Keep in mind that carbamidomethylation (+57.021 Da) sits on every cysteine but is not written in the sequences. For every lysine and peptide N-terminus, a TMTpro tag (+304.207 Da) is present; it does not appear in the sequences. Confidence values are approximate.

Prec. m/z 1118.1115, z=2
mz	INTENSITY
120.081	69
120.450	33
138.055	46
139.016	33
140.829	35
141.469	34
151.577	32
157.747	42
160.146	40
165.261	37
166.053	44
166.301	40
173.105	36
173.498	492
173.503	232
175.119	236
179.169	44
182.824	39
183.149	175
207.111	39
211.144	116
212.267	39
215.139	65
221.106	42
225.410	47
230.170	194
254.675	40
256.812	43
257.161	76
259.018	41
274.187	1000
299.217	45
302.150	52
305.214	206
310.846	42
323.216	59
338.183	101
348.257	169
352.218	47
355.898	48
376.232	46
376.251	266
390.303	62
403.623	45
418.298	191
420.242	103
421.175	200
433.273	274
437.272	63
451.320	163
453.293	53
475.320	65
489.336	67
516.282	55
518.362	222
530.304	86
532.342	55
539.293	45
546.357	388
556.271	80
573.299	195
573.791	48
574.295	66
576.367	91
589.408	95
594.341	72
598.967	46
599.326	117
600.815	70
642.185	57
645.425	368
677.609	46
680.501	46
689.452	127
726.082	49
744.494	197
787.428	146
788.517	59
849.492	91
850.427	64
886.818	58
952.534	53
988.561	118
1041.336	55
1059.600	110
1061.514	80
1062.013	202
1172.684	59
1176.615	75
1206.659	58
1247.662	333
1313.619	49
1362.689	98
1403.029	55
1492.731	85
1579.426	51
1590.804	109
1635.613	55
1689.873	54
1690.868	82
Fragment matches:
175.119  y1 +R
274.187  y2 +V
573.299  y5 +PSD
787.428  y7 +TL
1176.615  y10 +LFE
1247.662  y11 +A
1362.689  y12 +D
1590.804  y14 +VE
1689.873  y15 +V
376.251  b1 +A
433.273  b2 +G
546.357  b3 +L
645.425  b4 +V
744.494  b5 +V
988.561  b7 +ED
1059.600  b8 +A
1172.684  b9 +L
257.161  y2-NH3
556.271  y5-NH3
348.257  a1
518.362  a3
183.149  internal LP-CO
211.144  internal LP
215.139  internal TL
120.081  Imm-F
305.214  tag ion
1690.868  y15 13C
Ranking: {"AGLVVEDALFETLPSDVR": "high, 99%"}
Molecular formula: C94[13C]7H164N22[15N]2O32
Monoisotopic mass: 2234.2119 Da
Error: -1.5 ppm
Intensity explained: 50%
Backbone bonds with an ion: 13 of 17
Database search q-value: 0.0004
From protein: Volume-regulated anion channel subunit LRRC8C (Lrrc8c, Q498T9)
Position in protein: 780-797
Protein's organism: Rattus norvegicus
Precursor neutral mass: 2234.208 Da

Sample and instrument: Sample: Rattus norvegicus. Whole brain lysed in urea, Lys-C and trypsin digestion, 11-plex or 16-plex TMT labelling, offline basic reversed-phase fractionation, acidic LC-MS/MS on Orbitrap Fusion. Experimental condition: material: whole brain. Proteins were digested with trypsin. Instrument: Orbitrap Fusion, HCD.